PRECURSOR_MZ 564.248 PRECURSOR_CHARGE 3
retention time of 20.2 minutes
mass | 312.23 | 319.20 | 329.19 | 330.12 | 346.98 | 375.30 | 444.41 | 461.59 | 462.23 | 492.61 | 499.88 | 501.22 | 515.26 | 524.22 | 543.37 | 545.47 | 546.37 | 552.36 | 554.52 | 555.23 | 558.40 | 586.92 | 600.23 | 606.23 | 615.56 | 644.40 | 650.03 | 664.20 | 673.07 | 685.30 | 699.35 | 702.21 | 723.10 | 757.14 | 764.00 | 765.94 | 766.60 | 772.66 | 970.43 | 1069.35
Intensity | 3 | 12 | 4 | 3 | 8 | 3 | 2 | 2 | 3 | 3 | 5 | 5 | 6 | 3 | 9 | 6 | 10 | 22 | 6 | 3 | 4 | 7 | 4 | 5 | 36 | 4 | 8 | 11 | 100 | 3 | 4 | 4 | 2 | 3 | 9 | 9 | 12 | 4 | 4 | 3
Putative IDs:
- C(+57.02)WDGSSC(+57.02)GHVAVVEK | 0.99
Chemical formula: C70H107N21O24S2 | Calculated mass: 1689.7239 Da | Matched intensity: 67% | Bonds covered: 9 of 14 | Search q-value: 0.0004 | Observed mass: 1689.722 Da | Specificity: one end was not made by the enzyme | Residues whose order the peaks leave open: C7-H9, A11-V12, V13-K15
Interpreted peaks: y3 (375.30), y5 (545.47), y6 (644.40), y9(2+) (499.88), y10(2+) (543.37), y11(2+) (586.92), y12(2+) (615.56), y13(2+) (673.07), y14(2+) (765.94), b3 (462.23), b5 (606.23), b9(2+) (524.22), b2-H2O (329.19), b4-H2O (501.22), b12-H2O(2+) (650.03), b14-H2O(2+) (764.00), a2 (319.20), y13-H2O(2+) or y13-NH3(2+) (664.20)

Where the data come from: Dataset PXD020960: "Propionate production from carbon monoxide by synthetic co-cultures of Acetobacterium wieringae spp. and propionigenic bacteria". Organisms in this study: Acetobacterium wieringae and Anaerotignum neopropionicum DSM 3847. The sample: strain: Acetobacterium wieringae strain JM + Anaerotignum neopropionicum DSM 3847; material: cell pellet; treatment: carbon monoxide with 20 mM acetate; medium: basal medium with 1 mM formate, 0.1 g/L yeast extract, 20 mM acetate, CO/N2/CO2 (50:30:20) headspace; time: day 15; extract: SDS lysate, in-gel trypsin digest; fraction: gel slice 3. The digesting enzyme was trypsin. Acquisition: CID on LTQ Orbitrap. Fragments were measured at unit resolution, so match them within 0.5 m/z.